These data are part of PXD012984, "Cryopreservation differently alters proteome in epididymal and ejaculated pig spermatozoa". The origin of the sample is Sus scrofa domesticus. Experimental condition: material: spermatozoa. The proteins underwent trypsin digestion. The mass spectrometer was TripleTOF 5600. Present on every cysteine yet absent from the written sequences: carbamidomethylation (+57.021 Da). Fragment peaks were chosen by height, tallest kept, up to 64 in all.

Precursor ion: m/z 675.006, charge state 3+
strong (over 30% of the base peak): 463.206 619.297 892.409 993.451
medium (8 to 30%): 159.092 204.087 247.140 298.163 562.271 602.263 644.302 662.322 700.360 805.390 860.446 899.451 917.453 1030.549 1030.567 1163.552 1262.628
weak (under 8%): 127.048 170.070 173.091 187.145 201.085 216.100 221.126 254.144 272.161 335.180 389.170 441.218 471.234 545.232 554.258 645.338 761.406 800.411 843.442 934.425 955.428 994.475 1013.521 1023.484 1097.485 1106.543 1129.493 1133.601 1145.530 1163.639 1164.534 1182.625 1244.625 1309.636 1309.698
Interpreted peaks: y4 at 463.206, y5 +V at 562.271, y6 +G at 619.297, y7 +W at 805.390, y8 +S at 892.409, y9 +T at 993.451, y10 +I at 1106.543, y11 +G at 1163.552, y12 +V at 1262.628, b2 +AE at 201.085, b6 at 662.322, b8 +VV at 860.446, b9 +G at 917.453, b10 +I at 1030.549, y6-NH3 at 602.263, y11-H2O at 1145.530, y12-H2O at 1244.625, b5-H2O at 545.232, b6-H2O at 644.302, b9-H2O at 899.451, b10-NH3 at 1013.521, a2 at 173.091, internal-GIT at 272.161, imm W at 159.092
Plausible peptides: {"AENTFVVVGITSWGVGCAR": "99%"}
Elemental formula: C89H139N25O27S; Calculated monoisotopic mass: 2021.9993 Da; Share of listed intensity explained: 68%; Bond coverage: 11 of 18; Observed mass: 2021.996 Da; Stretches of unproven order: A1-E2, N3-V6, G16-R19